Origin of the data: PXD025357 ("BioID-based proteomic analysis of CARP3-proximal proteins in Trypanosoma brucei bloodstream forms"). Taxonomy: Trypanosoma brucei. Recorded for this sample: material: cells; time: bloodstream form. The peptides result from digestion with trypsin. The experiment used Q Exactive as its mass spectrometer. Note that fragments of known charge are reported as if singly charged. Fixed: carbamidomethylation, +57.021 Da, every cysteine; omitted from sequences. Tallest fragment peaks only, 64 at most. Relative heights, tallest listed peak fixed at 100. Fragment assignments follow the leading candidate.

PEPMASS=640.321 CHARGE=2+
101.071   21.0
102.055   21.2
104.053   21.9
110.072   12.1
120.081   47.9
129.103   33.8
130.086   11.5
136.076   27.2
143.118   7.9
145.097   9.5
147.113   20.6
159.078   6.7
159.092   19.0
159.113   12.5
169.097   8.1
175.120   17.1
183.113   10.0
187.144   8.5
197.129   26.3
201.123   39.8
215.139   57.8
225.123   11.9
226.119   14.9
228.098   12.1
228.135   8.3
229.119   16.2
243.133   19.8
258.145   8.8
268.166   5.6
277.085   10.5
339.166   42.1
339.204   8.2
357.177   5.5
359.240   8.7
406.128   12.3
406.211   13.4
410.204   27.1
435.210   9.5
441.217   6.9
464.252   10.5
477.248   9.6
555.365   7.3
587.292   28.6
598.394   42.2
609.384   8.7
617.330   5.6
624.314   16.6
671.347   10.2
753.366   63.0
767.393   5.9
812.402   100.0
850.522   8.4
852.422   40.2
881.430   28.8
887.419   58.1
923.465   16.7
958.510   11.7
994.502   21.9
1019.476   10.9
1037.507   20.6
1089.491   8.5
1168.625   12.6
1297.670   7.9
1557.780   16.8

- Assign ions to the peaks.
  147.11 -> y1, 406.21 -> y3, 477.25 -> y4, 624.31 -> y5, 753.37 -> y6, 852.42 -> y7, 923.47 -> y8, 1037.51 -> y9, 243.13 -> b2, 357.18 -> b3, 129.10 -> y1-H2O, 130.09 -> y1-NH3, 258.15 -> y2-NH3, 225.12 -> b2-H2O, 339.17 -> b3-H2O, 410.20 -> b4-H2O, 102.06 -> a1, 215.14 -> a2, 101.07 -> immonium Q, 104.05 -> immonium M, 120.08 -> immonium F

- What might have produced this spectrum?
  1) ELNAVEFAMQK	0.99

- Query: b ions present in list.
  b2 and b3.